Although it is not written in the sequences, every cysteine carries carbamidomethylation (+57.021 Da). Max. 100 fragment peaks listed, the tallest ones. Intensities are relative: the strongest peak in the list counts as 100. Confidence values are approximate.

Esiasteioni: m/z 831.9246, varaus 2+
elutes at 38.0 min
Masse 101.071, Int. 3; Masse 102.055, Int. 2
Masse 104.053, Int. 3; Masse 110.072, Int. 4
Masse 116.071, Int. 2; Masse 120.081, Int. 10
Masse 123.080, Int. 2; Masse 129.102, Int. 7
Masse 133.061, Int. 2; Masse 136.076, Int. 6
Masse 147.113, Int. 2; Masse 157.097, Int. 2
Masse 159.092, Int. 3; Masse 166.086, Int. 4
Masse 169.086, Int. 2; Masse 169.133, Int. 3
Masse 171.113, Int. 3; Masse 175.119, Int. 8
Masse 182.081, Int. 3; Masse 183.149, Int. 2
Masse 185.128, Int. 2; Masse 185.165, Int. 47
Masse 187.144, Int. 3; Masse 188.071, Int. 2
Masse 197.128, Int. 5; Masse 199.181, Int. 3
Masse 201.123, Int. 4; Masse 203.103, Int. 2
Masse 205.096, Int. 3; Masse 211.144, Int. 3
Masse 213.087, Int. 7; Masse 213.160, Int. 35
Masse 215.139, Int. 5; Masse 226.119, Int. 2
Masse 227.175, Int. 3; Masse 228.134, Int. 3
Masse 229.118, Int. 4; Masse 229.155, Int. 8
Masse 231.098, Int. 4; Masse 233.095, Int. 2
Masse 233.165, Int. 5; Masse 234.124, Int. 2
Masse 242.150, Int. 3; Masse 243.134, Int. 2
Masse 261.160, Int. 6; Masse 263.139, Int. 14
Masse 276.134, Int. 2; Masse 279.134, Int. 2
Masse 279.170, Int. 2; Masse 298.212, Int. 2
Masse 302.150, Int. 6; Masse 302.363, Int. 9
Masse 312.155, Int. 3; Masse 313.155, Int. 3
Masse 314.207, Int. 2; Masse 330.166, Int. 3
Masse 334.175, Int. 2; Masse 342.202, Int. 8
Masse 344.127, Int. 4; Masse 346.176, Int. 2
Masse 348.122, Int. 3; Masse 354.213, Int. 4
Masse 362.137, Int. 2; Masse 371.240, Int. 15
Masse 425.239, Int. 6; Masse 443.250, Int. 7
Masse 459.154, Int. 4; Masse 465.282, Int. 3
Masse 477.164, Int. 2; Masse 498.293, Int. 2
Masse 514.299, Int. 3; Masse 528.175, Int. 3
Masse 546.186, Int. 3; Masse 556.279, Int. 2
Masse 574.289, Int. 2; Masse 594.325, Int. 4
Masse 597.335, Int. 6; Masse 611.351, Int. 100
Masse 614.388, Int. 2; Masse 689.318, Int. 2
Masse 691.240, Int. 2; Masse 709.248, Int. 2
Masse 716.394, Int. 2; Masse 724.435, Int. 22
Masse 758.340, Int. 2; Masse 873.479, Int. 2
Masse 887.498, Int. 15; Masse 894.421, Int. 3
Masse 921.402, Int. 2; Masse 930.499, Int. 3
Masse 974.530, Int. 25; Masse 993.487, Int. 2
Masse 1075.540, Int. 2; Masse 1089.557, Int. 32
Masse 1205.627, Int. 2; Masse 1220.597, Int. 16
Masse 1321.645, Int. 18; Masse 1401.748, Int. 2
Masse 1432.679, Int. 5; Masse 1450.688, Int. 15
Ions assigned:
  102.055 Imm-E
  104.053 Imm-M
  136.076 Imm-Y
  169.133 int PV-CO
  175.119 y1
  183.149 int IP-CO
  185.165 a2
  197.128 int PV
  201.123 int VE-CO
  203.103 int ET-CO
  211.144 int IP
  213.087 int ET-H2O
  213.160 b2
  229.118 int VE
  231.098 int ET
  233.095 int TM
  312.155 int VET-H2O
  314.207 a3
  330.166 int VET
  342.202 b3
  344.127 int ETM-H2O
  348.122 int TMD
  354.213 y3-NH3
  362.137 int ETM
  371.240 y3
  425.239 b4-H2O
  443.250 b4
  477.164 int ETMD
  514.299 y4
  556.279 b5-H2O
  574.289 b5
  594.325 y5-NH3
  611.351 y5
  689.318 b6
  724.435 y6
  758.340 b7-H2O
  887.498 y7
  921.402 b8-H2O
  974.530 y8
  1089.557 y9
  1220.597 y10
  1321.645 y11
  1432.679 y12-H2O
  1450.688 y12
Top hit: LVETMDSYIPE[Methyl]PVR (prob. 90%)
Modified residues: methylation on E11
Calculated monoisotopic mass: 1661.8335 Da
Error: +0.7 ppm
Bonds covered: 11 of 13
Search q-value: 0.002
Protein: Elongation factor Tu (tuf1, Q5ZYP5)
Residues: 194-207
Order taken from the database: L1-V2, P12-V13

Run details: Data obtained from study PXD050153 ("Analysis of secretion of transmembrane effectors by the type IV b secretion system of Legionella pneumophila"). Material from Legionella pneumophila was analysed. Digestion: trypsin. Acquisition: HCD on Q Exactive.